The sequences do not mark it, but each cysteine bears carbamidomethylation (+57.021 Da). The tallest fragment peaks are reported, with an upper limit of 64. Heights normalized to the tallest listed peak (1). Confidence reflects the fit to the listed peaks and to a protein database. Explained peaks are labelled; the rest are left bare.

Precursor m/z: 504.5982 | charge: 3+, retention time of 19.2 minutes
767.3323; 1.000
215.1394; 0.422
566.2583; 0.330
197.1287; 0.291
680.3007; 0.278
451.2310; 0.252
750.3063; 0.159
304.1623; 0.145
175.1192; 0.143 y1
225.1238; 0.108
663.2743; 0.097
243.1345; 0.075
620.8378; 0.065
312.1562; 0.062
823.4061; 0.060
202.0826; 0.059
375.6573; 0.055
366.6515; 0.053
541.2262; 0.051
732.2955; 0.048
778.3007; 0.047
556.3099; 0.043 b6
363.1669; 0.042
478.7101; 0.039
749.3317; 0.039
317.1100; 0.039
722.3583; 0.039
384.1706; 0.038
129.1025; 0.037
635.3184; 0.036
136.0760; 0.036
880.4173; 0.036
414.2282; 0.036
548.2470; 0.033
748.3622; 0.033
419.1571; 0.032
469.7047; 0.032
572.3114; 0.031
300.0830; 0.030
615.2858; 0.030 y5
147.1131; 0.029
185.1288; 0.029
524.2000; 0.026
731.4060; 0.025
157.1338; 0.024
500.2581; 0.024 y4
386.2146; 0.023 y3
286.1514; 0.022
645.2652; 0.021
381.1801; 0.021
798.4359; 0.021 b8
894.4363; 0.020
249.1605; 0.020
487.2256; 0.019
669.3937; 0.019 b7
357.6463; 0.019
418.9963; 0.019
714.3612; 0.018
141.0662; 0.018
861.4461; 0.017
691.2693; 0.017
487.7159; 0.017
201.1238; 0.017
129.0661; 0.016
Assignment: KGAEAVIEVDNPNR 90%
Modifications: none | Elemental formula: C63H106N20O23 | Theoretical neutral mass: 1510.7740 Da | Precursor mass error: -0.8 ppm | Intensity explained: 6% | Cleavages seen: 7 of 13 | Protein match: 28 kDa heat/acid-stable phosphoprotein-like protein (MUSE7, Q9FNM0) | Location: 66-79 | Taxon: Arabidopsis thaliana
Probably mixed in: ELSNDFER (2+), giving 243.13 -> b2, 304.16 -> y2, 451.23 -> y3, 566.26 -> y4, 680.30 -> y5, 767.33 -> y6, 880.42 -> y7

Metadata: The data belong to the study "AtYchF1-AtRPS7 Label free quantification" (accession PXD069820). The analysed material came from Arabidopsis thaliana. Protein digestion was performed with trypsin. Which instrument and fragmentation? Orbitrap Fusion Lumos and HCD.